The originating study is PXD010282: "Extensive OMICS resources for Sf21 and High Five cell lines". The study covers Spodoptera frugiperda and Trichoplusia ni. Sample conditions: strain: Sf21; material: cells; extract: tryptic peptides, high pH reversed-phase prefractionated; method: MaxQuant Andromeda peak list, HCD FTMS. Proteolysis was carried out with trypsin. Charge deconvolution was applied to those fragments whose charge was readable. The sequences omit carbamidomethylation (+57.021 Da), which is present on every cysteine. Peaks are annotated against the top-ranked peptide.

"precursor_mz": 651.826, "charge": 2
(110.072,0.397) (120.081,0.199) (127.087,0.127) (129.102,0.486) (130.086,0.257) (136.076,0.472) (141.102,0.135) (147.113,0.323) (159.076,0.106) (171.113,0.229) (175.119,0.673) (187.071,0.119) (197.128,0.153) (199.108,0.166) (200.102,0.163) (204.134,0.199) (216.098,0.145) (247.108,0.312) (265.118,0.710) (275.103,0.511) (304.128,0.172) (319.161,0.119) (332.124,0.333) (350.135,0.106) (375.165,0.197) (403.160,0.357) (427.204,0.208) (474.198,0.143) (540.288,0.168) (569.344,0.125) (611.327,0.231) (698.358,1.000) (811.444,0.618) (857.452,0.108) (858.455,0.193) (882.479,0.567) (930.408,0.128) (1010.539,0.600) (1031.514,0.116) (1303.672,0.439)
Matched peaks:
m/z 175.119: y1 +R
m/z 427.204: y3 +HD
m/z 540.288: y4 +L
m/z 611.327: y5 +A
m/z 698.358: y6 +S
m/z 811.444: y7 +L
m/z 882.479: y8 +A
m/z 1010.539: y10 +GA
m/z 350.135: b3 +EYG
m/z 275.103: b2-H2O
m/z 332.124: b3-H2O
m/z 403.160: b4-H2O
m/z 474.198: b5-H2O
m/z 265.118: a2
m/z 159.076: int. SA
m/z 200.102: int. GAA
m/z 110.072: H immonium
m/z 136.076: Y immonium
Candidates: {"EYGAALSALHDR": "very strong, 99%"}
Mods: none
Bonds covered: 9 of 11
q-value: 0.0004
Measured neutral mass: 1301.637 Da